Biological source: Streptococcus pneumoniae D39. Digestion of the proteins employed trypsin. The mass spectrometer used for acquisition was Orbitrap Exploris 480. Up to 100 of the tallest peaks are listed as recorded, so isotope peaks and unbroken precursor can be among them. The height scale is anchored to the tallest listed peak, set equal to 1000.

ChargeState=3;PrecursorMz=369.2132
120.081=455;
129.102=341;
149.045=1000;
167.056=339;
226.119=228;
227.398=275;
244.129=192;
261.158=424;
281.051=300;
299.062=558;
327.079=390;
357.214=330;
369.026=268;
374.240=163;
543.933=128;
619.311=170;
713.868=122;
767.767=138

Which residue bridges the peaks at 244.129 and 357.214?
It works out to 113.085, which fits leucine or isoleucine (L/I) (residue mass 113.084).

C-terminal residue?
K, lysine.

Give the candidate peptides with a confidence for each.
KDLFDLINK
Conf.: 99%

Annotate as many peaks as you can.
immonium F at 120.081, y1-H2O at 129.102, b2-H2O at 226.119, b2 at 244.129, y2 at 261.158, b3 at 357.214, y3 at 374.240, b5 at 619.311

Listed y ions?
y2 and y3.

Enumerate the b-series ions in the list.
b2, b3 and b5.

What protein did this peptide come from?
PTS system mannose-specific EIIAB component (manL, A0A0H2ZLY8), residues 317 to 325.